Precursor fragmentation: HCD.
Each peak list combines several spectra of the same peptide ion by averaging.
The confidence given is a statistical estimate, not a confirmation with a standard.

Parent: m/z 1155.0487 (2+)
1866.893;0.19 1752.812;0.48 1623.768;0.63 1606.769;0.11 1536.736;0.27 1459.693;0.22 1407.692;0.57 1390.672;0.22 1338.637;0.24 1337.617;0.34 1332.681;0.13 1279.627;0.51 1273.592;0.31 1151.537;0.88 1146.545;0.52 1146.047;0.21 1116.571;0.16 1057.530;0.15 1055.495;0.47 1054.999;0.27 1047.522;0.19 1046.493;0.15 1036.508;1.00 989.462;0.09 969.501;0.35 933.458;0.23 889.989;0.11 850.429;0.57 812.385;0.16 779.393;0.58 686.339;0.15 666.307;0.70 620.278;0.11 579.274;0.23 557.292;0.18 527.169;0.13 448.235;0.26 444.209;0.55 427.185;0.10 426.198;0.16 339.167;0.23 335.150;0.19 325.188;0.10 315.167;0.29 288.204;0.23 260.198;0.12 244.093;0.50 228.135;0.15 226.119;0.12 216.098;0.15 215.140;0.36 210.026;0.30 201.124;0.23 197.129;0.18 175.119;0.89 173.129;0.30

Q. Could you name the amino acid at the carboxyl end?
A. The residue is arginine (R).

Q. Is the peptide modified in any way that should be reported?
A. Yes. Modification entry: carbamidomethylation on C18.

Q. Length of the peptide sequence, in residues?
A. Peptide length = 19 residues.

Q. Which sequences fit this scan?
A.
1. SINELESEQKDWALSMLC(cam)R | very strong, 99%

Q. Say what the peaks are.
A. 1036.508: y8 | 175.119: y1 | 1151.537: y9 | 666.307: y5 | 1623.768: y13 | 779.393: y6 | 1407.692: y11 | 850.429: y7 | 444.209: b4 | 1146.545: precursor-NH3²⁺ | 1279.627: y10 | 244.093: NE internal | 1752.812: y14 | 1055.495: y17²⁺ 13C | 1273.592: b11 | 173.129: a2 | 315.167: b3 | 1054.999: y17²⁺ | 1536.736: y12 | 448.235: y3 | 201.124: b2 | 579.274: y4 | 933.458: y15²⁺ | 1390.672: y11-NH3 | 1146.047: precursor-H2O²⁺ | 335.150: y2 | 557.292: b5 | 426.198: b4-H2O | 812.385: y13²⁺ | 216.098: NE-CO internal | 686.339: b6 | 228.135: IN internal | 427.185: b4-NH3 | 989.462: y16-NH3²⁺

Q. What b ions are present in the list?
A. b2, b3, b4, b5, b6 and b11.